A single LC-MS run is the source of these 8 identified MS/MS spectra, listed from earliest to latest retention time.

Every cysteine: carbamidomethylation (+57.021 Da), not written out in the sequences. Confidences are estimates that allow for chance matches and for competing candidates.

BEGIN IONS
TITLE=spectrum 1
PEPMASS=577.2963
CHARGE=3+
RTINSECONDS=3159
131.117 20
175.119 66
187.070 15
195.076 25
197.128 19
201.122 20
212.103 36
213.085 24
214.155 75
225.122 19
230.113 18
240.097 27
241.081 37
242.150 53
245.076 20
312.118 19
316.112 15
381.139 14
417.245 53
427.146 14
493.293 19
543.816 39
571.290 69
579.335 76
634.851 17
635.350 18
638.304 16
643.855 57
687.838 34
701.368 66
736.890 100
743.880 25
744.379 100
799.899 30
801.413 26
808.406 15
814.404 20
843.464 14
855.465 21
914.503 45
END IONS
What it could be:
1) QEADEATLARLDLER, 99%
Bond coverage: 9 of 14
Protein match: Glial fibrillary acidic protein (GFAP, P14136)
Protein positions: 174-188
Observed mass: 1728.867 Da
Peak assignments: 175.119 -> y1; 187.070 -> int AD; 230.113 -> a2; 240.097 -> b2-H2O; 241.081 -> b2-NH3; 245.076 -> int DE; 312.118 -> b3-NH3; 316.112 -> int EAD; 417.245 -> y3; 427.146 -> b4-NH3; 493.293 -> y8++; 543.816 -> y9++; 571.290 -> prec-H2O+++; 579.335 -> y10++; 634.851 -> y11-H2O++; 635.350 -> y11-H2O++ iso1; 643.855 -> y11++; 701.368 -> y12++; 736.890 -> y13++; 801.413 -> y14++; 855.465 -> y7-NH3

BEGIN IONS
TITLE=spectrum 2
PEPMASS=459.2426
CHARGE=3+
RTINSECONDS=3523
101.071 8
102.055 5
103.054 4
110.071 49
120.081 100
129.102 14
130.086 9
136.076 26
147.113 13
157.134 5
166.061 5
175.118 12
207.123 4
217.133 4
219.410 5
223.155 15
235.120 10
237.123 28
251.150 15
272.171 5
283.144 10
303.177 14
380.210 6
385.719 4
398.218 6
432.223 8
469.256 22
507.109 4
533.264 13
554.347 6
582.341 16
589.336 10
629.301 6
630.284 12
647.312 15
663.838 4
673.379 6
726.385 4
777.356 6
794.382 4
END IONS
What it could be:
1) HIFALFNTEQR, 99%
Bond coverage: 9 of 10
Observed mass: 1374.706 Da
Peak assignments: 101.071 -> Q immonium; 102.055 -> E immonium; 110.071 -> H immonium; 120.081 -> F immonium; 175.118 -> y1; 223.155 -> a2; 251.150 -> b2; 303.177 -> y2; 380.210 -> b3-H2O; 398.218 -> b3; 432.223 -> y3; 469.256 -> b4; 533.264 -> y4; 554.347 -> a5; 582.341 -> b5; 629.301 -> y5-H2O; 630.284 -> y5-NH3; 647.312 -> y5; 777.356 -> y6-NH3; 794.382 -> y6

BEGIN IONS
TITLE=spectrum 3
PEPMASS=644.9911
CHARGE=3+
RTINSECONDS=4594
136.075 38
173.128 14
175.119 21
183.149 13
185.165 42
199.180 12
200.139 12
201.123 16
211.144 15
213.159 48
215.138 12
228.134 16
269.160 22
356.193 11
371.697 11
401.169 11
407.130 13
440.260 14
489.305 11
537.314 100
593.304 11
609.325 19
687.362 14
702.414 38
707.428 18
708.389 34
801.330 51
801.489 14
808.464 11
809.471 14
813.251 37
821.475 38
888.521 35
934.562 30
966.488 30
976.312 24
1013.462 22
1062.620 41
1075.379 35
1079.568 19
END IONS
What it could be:
1) RPSANCDPFSVTEALIR, 90%
Bond coverage: 5 of 16
Protein match: Glutamine synthetase (GLUL, P15104)
Protein positions: 341-357
Observed mass: 1931.951 Da
Peak assignments: 175.119 -> y1; 401.169 -> b7++; 702.414 -> y6; 801.330 -> b7; 801.489 -> y7; 888.521 -> y8
Looks chimeric with: GAVGALLVYDIAK, 2+, precursor 645.38. Ions: 228.134 -> b3; 356.193 -> b5; 609.325 -> y5; 708.389 -> y6; 821.475 -> y7; 934.562 -> y8; 1062.620 -> y10

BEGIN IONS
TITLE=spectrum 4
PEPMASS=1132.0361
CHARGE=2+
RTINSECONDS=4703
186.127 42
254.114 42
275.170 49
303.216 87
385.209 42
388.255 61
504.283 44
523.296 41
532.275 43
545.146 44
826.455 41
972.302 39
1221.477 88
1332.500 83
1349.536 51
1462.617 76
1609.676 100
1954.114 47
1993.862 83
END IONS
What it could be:
1) GVIPSSLFLQDDEDDDELAGK, 90%
Bond coverage: 7 of 20
Protein match: Wolframin (WFS1, O76024)
Protein positions: 257-277
Observed mass: 2262.058 Da
Peak assignments: 275.170 -> y3; 385.209 -> int IPSS; 388.255 -> y4; 523.296 -> b6-H2O; 532.275 -> int PSSLF; 1221.477 -> y11; 1332.500 -> y12-NH3; 1349.536 -> y12; 1462.617 -> y13; 1609.676 -> y14; 1993.862 -> y18

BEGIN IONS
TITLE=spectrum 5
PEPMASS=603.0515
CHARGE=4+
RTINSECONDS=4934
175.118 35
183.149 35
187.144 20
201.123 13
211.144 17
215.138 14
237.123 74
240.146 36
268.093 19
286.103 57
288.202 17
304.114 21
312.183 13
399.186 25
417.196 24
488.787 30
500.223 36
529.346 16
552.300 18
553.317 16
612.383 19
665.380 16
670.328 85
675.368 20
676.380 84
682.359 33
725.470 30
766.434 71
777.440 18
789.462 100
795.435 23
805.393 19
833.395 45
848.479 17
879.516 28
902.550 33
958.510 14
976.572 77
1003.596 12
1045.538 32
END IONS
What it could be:
1) TYWEDNKNSLISYLEQIHR, 90%
Bond coverage: 6 of 18
Protein match: Carboxypeptidase E (CPE, P16870)
Protein positions: 356-374
Observed mass: 2408.177 Da
Peak assignments: 175.118 -> y1; 237.123 -> a2; 553.317 -> y4; 682.359 -> y5; 777.440 -> y6-H2O; 795.435 -> y6; 958.510 -> y7; 1045.538 -> y8
Looks chimeric with: HSQFIGYPITLYLEK, 3+, precursor 603.66. Ions: 500.223 -> b4; 552.300 -> y4; 665.380 -> y5; 670.328 -> b6; 766.434 -> y6; 833.395 -> b7; 879.516 -> y7; 976.572 -> y8

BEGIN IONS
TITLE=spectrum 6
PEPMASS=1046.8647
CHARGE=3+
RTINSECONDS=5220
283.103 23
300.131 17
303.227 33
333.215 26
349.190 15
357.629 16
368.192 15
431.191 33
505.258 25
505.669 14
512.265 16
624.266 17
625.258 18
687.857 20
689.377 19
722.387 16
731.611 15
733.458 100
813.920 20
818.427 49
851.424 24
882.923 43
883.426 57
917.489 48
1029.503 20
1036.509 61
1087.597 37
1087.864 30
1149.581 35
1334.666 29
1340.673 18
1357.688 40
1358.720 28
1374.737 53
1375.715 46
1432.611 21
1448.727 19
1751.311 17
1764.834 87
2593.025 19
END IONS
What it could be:
1) QGNIDNPPKTPLVPGFECSGIVEALGDSVK, 90%
Bond coverage: 9 of 29
Protein match: Synaptic vesicle membrane protein VAT-1 homolog-like (VAT1L, Q9HCJ6)
Protein positions: 89-118
Observed mass: 3137.572 Da
Peak assignments: 283.103 -> b3-NH3; 300.131 -> b3; 333.215 -> y3; 431.191 -> int PGFE; 505.258 -> y5; 624.266 -> b6-H2O; 625.258 -> b6-NH3; 689.377 -> y7; 818.427 -> y8; 882.923 -> y17++; 883.426 -> y17++ iso1; 917.489 -> y9; 1087.597 -> y11; 1334.666 -> y13; 1357.688 -> b13-NH3; 1374.737 -> b13; 1764.834 -> y17

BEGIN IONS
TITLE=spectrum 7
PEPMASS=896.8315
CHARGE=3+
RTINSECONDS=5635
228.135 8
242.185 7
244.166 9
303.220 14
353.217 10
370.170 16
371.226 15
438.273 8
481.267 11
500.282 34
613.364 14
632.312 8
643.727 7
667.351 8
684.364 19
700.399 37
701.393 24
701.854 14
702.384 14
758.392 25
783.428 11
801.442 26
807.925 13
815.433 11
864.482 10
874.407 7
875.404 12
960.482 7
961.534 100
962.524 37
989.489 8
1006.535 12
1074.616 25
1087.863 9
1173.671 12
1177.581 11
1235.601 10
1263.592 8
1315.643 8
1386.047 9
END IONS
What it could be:
1) IKEWVDKYDPGALVIPFSGALELK, 90%
Bond coverage: 8 of 23
Protein match: Obg-like ATPase 1 (OLA1, Q9NTK5)
Protein positions: 247-270
Observed mass: 2687.473 Da
Peak assignments: 242.185 -> b2; 353.217 -> b3-H2O; 371.226 -> b3; 481.267 -> y9++; 613.364 -> y6-NH3; 701.854 -> b12++; 758.392 -> b13++; 807.925 -> b14++; 864.482 -> y8; 961.534 -> y9; 1074.616 -> y10; 1173.671 -> y11; 1177.581 -> b9

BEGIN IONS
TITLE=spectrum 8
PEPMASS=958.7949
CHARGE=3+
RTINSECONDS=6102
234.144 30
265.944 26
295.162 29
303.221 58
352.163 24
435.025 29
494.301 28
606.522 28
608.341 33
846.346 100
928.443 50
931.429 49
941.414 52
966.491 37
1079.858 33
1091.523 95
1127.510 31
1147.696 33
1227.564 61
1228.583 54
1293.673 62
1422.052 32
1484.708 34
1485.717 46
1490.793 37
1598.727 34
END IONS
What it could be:
1) AETGKCPALYWLSGLTCTEQNFISK, 90%
Bond coverage: 8 of 24
Protein match: S-formylglutathione hydrolase (ESD, P10768)
Protein positions: 40-64
Observed mass: 2873.363 Da
Peak assignments: 234.144 -> y2; 494.301 -> y4; 608.341 -> y5; 928.443 -> b9; 966.491 -> y8; 1091.523 -> b10; 1227.564 -> y10; 1484.708 -> y13; 1485.717 -> y13 iso1

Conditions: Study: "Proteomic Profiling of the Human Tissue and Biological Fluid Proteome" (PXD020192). This sample is of Homo sapiens origin. Label-free LC-MS/MS profiling of the normal human proteome across histologically normal tissues and organs collected at autopsy, combined with biological fluid data from healthy individuals. Tissues were pooled by tissue type and processed in duplicate; the runs here cover two brain regions. Pulverized frozen autopsy tissue extracted with 0.2% RapiGest in ammonium bicarbonate, pooled by tissue type, reduced with DTT, alkylated with iodoacetamide, trypsin digested; label-free LC-MS/MS on Q Exactive HF-X. Conditions of this sample: material: medulla oblongata; clinical group: normal. The peptides result from digestion with trypsin. Fragmentation method: HCD.